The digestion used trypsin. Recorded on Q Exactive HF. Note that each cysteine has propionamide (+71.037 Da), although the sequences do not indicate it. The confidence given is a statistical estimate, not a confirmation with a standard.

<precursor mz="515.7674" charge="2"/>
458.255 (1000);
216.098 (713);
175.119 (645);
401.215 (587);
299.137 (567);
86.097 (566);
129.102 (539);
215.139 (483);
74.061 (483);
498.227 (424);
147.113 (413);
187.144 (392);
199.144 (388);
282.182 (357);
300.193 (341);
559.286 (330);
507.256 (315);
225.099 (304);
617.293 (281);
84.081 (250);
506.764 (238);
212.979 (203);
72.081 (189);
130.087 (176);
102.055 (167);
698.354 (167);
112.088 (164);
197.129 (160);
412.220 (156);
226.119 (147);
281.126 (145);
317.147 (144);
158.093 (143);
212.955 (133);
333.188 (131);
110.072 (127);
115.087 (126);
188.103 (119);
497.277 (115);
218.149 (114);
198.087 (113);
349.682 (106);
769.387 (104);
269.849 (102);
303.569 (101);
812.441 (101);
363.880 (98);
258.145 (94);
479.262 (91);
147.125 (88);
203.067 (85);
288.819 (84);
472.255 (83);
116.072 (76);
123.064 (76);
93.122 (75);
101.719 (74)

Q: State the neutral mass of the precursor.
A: Computed: 1029.520 Da. Method: (m/z − 1.00728) × 2.

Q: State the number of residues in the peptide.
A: 9 amino acid residues.

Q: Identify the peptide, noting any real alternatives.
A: DSLRPEASR
Match confidence: strong, 95%
Lower-ranked matches: none

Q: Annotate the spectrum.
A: [(175.119, "y1"), (333.188, "y3"), (559.286, "y5"), (458.255, "y8^2"), (203.067, "b2"), (472.255, "b4"), (698.354, "b6"), (349.682, "b6^2"), (769.387, "b7"), (158.093, "y1-NH3"), (506.764, "parent-H2O^2"), (507.256, "parent-NH3^2"), (86.097, "Imm-L/I"), (102.055, "Imm-E"), (112.088, "Imm-R-NH3")]

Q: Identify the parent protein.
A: Thimet oligopeptidase (THOP1, Q1JPJ8), residues 132 to 140.

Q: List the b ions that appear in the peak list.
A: b2, b4, b6 and b7.

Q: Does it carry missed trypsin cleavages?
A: The peptide contains none.